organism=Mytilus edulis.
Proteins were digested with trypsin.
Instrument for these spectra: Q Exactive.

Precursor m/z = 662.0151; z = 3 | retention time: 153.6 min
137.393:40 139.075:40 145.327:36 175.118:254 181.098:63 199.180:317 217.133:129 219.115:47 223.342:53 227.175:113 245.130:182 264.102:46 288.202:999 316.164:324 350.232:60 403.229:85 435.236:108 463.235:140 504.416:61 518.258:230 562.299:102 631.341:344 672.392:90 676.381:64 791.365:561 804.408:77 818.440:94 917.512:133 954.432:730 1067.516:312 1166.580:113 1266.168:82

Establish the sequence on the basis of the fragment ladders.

The neutral mass is 1983.023 Da for the 3+ precursor at m/z 662.0151.

y ladder, read from the C-terminal end, beginning with water plus a proton (19.018):
y1 175.118: +156.100 = R
y2 288.202: +113.084 = L/I
y3 403.229: +115.027 = D
y4 518.258: +115.029 = D
y5 631.341: +113.083 = L/I
y6 791.365: +160.024 = C(+57.02)
y7 954.432: +163.067 = Y
y8 1067.516: +113.084 = L/I
y9 1166.580: +99.064 = V
Remaining mass between the last y ion and MH+: 817.45 = a gap of unknown composition

From a start of one proton (1.007), the b ions read from the N-terminal end:
b2 227.175: +226.168 = maybe L/I + L/I
b? 818.440: +591.265 = a gap of unknown composition
b? 917.512: +99.072 = V

What the steps support is [gap 226.168][gap 591.265]VLYC[Carbamidomethyl]LDDLR; they leave the rest open. Any L could be I.

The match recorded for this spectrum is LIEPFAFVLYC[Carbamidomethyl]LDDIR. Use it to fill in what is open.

226.168 = LI (calculated 226.168)
591.265 = EPFAF (calculated 591.269)
The peptide's calculated mass is 1983.018 Da.

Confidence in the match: 99%
Fragment ions:
mz,ion
175.118,y1
199.180,a2
217.133,PF-28 internal
227.175,b2
245.130,PF internal
288.202,y2
316.164,PFA internal
403.229,y3
463.235,PFAF internal
518.258,y4
562.299,PFAFV internal
631.341,y5
791.365,y6
818.440,b7
917.512,b8
954.432,y7
1067.516,y8
1166.580,y9